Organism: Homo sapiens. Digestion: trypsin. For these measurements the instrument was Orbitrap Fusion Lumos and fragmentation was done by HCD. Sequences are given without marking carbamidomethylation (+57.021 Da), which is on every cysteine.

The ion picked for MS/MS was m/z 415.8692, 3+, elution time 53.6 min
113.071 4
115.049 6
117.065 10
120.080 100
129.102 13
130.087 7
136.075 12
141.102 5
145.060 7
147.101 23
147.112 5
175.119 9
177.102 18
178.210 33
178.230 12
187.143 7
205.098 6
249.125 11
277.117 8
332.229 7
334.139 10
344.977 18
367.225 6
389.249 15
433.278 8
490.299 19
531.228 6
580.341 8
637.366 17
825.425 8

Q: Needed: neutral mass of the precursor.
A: The value is 1244.586 Da, the product of (m/z − 1.00728) and 3.

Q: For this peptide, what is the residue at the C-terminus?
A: That is lysine (K).

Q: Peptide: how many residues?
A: 10 residues.

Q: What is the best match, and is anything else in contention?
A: SGFEGMFTK[GG]K (very strong)

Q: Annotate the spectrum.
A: {"147.112": "y1", "389.249": "y2", "490.299": "y3", "637.366": "y4", "825.425": "y6", "145.060": "b2", "129.102": "y1-H2O", "130.087": "y1-NH3", "117.065": "a2", "177.102": "internal-GF-CO", "205.098": "internal-GF", "249.125": "internal-FT", "277.117": "internal-FE", "334.139": "internal-GFE", "120.080": "imm. F"}

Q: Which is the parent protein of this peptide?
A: E3 SUMO-protein ligase RanBP2 (RANBP2, P49792), residues 1597 to 1606.

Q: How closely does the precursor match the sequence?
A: theoretical_mz=415.8693; error=-0.2 ppm.

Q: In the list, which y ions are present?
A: y1, y2, y3, y4 and y6.

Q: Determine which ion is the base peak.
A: At m/z 120.080: imm. F, corresponding to the immonium ion of phenylalanine.